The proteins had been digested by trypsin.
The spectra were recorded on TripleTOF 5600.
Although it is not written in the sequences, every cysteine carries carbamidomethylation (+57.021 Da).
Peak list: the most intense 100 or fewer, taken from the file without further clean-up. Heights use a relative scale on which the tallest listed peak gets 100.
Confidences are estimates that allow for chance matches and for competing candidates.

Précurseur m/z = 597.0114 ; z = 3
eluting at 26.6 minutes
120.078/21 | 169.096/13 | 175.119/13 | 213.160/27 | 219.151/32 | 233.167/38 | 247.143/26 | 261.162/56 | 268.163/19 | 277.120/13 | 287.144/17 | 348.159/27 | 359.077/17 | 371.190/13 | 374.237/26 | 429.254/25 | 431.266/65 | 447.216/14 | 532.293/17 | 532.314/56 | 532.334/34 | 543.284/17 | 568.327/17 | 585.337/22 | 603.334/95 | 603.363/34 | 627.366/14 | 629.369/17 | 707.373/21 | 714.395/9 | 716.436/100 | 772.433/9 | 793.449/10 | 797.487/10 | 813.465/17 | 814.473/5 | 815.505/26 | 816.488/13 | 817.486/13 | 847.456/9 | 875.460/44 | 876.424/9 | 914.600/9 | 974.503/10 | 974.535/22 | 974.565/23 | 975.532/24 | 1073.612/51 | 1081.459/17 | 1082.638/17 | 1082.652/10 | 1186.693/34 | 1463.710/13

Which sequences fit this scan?
FIVFEAPAVVLATGGIGK
ID confidence: 0.99

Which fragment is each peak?
imm(F) = 120.078, internal-AP = 169.096, internal-IV = 213.160, a2 = 233.167, b2 = 261.162, internal-FE = 277.120, internal-FEA = 348.159, y4 = 374.237, y5 = 431.266, y6 = 532.314, y7-18 = 585.337, b6 = 707.373, y8 = 716.436, y9-18 = 797.487, y9 = 815.505, b8 = 875.460, b9 = 974.535, b9 M+1 = 975.532, b10 = 1073.612, y12 = 1082.652, b11 = 1186.693

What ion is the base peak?
m/z 716.436 corresponds to y8, i.e. the last 8 residues (LATGGIGK), charge 1+.